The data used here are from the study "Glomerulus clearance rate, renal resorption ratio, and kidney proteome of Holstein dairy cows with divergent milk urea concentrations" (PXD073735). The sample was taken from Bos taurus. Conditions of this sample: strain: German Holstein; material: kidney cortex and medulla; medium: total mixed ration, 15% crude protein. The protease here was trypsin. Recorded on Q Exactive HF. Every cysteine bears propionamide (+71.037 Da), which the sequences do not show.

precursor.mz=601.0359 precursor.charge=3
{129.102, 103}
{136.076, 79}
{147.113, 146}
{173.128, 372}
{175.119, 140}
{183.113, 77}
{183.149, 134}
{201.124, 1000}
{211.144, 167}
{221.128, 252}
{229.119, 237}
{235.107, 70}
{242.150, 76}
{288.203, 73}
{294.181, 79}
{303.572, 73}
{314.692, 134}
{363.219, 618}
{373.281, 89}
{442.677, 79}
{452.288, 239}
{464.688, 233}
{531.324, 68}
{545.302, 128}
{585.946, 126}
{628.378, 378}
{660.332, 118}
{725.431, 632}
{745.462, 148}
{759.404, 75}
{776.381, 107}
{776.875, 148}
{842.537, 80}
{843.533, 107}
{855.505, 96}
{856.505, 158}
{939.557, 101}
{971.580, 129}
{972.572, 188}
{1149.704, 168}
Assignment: SLPLLQPLTLPPGLSVR (prob. 90%)
Elemental formula: C84H145N21O22 | Share of listed intensity explained: 58% | Bonds covered: 7 of 16 | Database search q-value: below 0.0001 | Source protein: Phosphoribosylformylglycinamidine synthase (PFAS, F1N4K1) | Species: Bos taurus | Measured neutral mass: 1800.086 Da | Stretches of unproven order: S1-L2, P3-Q6, P7-L8, T9-L10, G13-V16
Ions assigned:
y_1: 175.119
y_5: 531.324
y_6: 628.378
y_6^2: 314.692
y_7: 725.431
y_7^2: 363.219
y_9: 939.557
y_11: 1149.704
b_2: 201.124
b_2-18: 183.113
a_2: 173.128
internal-LP-28: 183.149
internal-LP: 211.144
internal-LQ: 242.150
internal-PLLQ: 452.288